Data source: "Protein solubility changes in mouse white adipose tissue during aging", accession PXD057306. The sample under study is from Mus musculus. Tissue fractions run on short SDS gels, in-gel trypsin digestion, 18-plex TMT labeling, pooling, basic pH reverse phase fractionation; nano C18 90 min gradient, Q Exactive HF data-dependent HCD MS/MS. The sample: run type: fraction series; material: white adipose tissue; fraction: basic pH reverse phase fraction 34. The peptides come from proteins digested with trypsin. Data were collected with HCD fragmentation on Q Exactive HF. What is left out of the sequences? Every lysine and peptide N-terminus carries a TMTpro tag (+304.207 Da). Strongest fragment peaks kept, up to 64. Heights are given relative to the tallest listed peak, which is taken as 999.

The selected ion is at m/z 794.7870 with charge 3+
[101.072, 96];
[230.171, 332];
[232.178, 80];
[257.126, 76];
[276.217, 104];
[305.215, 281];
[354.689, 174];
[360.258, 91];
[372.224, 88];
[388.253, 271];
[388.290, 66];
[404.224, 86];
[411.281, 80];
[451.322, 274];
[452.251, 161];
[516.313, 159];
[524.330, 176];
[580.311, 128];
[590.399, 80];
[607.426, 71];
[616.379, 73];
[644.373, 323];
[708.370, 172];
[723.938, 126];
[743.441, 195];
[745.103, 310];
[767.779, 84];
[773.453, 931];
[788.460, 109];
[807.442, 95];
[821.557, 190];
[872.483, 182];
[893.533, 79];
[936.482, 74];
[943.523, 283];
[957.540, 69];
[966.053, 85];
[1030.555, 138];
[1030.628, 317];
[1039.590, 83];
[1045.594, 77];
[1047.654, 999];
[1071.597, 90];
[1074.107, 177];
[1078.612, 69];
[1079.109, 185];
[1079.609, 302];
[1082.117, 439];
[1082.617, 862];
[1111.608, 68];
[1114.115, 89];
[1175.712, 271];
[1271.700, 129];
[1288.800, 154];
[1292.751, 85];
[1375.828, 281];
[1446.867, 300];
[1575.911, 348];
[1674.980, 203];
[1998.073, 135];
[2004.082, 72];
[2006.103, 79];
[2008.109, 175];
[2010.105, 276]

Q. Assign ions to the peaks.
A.
451.322,y1 +K
607.426,y2 +R
821.557,y4 +TL
411.281,y4++
1047.654,y6 +PE
524.330,y6++
1175.712,y7 +Q
1288.800,y8 +L
1375.828,y9 +S
1446.867,y10 +A
723.938,y10++
1575.911,y11 +E
788.460,y11++
1674.980,y12 +V
966.053,y14++ +QQ
644.373,y14+++
452.251,b1 +M(+15.99)
580.311,b2 +Q
708.370,b3 +Q
807.442,b4 +V
936.482,b5 +E
590.399,y2-NH3
1030.628,y6-NH3
957.540,y14-NH3++
516.313,b2-CH4SO
743.441,b4-CH4SO
872.483,b5-CH4SO
943.523,b6-CH4SO
1030.555,b7-CH4SO
1271.700,b9-CH4SO
773.453,prec-CH4SO+++
101.072,imm. Q
305.215,tag ion

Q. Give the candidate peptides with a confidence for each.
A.
#1 M(+15.99)QQVEASLQPETLRK (prob. 99%)